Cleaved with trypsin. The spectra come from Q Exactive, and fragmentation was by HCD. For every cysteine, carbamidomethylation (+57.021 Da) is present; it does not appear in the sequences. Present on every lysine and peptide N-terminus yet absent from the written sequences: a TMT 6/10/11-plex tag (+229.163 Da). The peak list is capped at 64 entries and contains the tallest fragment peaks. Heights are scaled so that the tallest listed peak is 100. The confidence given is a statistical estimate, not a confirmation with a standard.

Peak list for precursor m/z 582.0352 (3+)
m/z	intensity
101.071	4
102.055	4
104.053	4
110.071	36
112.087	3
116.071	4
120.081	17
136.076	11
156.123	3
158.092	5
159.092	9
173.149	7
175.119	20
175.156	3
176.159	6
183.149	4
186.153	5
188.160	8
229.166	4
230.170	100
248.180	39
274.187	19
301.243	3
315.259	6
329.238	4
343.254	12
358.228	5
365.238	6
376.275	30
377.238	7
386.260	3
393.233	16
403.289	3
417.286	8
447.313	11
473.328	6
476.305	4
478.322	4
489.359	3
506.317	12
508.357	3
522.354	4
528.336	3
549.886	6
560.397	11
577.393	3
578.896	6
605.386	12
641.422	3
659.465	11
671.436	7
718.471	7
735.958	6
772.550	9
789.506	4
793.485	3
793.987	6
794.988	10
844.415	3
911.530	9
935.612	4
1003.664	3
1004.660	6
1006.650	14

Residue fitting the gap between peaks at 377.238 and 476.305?
A difference of 99.067 is observed; it matches valine (V), residue mass 99.068.

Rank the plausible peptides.
FVKPLLANEVR
P(correct): 99%
Alternative assignments: -

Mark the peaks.
cleaved tag	230.170
y1	175.119
y2	274.187
imm F	120.081
y8	911.530
b3++	417.286
b8++	671.436
b1	377.238
b9++	735.958
b6++	578.896
y1-NH3	158.092
b5++	522.354
b2	476.305
imm E	102.055
imm R-NH3	112.087

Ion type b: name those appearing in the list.
b1, b2, b3, b5, b6, b8 and b9.

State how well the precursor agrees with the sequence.
The deviation from the calculated m/z of 582.0344 is +1.4 ppm.

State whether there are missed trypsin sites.
No missed cleavages.